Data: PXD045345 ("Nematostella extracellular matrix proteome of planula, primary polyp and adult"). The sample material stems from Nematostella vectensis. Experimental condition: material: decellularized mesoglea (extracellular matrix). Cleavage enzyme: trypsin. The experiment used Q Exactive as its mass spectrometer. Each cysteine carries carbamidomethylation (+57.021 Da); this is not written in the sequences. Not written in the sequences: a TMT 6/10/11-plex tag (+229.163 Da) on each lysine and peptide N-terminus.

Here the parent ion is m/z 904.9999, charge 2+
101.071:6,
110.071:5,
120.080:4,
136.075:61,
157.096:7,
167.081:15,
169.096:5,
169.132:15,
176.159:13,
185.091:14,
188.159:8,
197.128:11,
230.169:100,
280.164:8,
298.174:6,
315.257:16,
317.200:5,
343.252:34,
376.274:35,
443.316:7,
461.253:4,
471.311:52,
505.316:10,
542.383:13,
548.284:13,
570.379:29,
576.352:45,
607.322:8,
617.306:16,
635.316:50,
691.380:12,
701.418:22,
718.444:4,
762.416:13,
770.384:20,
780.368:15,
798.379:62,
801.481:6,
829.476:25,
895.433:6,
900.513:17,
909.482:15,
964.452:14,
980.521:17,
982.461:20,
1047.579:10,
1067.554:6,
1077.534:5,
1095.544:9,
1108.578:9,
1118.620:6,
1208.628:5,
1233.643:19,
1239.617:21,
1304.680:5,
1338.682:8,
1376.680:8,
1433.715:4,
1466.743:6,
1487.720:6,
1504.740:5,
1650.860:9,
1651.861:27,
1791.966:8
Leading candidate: LQVMQAFADAEK, probability 99%
Mods: only the fixed ones; Chemical formula: C75[13C]8H135N17[15N]2O23S; Monoisotopic mass: 1807.9908 Da; Precursor error: -3.1 ppm; Backbone bonds with an ion: 11 of 11; From protein: 2-oxoisovalerate dehydrogenase subunit alpha (NEMVEDRAFT_v1g183894, A7RZV6); Protein's organism: Nematostella vectensis; Precursor neutral mass: 1807.985 Da
Peak identities: 101.071 imm Q | 120.080 imm F | 230.169 cleaved tag | 315.257 a_1 | 343.252 b_1 | 376.274 y_1 | 443.316 a_2 | 471.311 b_2 | 505.316 y_2 | 542.383 a_3 | 570.379 b_3 | 576.352 y_3 | 691.380 y_4 | 701.418 b_4 | 762.416 y_5 | 801.481 a_5 | 829.476 b_5 | 900.513 b_6 | 909.482 y_6 | 980.521 y_7 | 1047.579 b_7 | 1108.578 y_8 | 1118.620 b_8 | 1233.643 b_9 | 1239.617 y_9 | 1304.680 b_10 | 1338.682 y_10 | 1433.715 b_11 | 1466.743 y_11